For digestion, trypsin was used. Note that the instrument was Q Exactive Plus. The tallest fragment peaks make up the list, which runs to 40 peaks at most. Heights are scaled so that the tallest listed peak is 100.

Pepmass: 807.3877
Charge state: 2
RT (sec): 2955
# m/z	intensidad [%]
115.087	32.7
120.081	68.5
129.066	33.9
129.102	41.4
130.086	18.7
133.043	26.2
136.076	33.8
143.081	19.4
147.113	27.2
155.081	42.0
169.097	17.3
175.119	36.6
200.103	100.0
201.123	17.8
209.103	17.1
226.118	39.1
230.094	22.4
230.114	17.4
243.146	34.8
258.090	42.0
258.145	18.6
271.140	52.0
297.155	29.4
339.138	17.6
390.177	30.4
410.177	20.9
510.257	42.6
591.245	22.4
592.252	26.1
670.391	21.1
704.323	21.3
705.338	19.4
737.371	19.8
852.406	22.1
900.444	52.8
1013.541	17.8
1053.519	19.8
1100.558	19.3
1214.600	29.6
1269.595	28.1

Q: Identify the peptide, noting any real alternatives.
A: AAPC(+57.02)NSIYNISFEK [very strong]

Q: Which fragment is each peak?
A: 115.087 -> a2; 120.081 -> Imm-F; 129.102 -> y1-H2O; 130.086 -> y1-NH3; 133.043 -> Imm-C(cam); 136.076 -> Imm-Y; 143.081 -> b2; 147.113 -> y1; 258.145 -> y2-H2O; 510.257 -> y4; 900.444 -> y7; 1100.558 -> y9; 1214.600 -> y10

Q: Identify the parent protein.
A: Zona pellucida binding protein (ZPBP, A0AC11BD33), residues 178 to 191; it is shared, with other genes numbering 1.

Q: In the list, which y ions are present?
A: y1, y4, y7, y9 and y10.

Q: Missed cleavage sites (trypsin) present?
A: Zero missed sites.

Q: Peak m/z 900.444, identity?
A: Ion y7 is the peak at m/z 900.444: the last 7 residues (YNISFEK), charge 1+.